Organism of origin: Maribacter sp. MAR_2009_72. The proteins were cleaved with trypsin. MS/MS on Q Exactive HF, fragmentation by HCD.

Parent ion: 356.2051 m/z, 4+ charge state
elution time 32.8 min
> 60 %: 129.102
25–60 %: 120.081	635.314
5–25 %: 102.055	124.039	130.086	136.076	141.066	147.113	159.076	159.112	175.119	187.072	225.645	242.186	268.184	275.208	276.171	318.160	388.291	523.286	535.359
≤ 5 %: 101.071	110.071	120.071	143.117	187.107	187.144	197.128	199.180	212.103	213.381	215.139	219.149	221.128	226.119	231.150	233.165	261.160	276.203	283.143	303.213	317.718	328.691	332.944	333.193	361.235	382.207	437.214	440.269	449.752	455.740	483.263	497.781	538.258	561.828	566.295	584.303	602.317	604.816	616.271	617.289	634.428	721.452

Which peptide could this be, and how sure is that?
GELKDGTSVFLKK (prob. 99%)

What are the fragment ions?
immonium E: 102.055
immonium F: 120.081
y1-H2O: 129.102
y1-NH3: 130.086
y1: 147.113
a2: 159.076
b2: 187.072
y4++: 268.184
y2: 275.208
y5++: 317.718
y6++: 361.235
y3: 388.291
y8++: 440.269
y9++: 497.781
y4: 535.359
y10++: 561.828
y5: 634.428

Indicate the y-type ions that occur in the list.
y1, y2, y3, y4, y5, y6, y8, y9 and y10.

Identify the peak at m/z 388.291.
m/z 388.291: y3, the last 3 residues (LKK), charge 1+.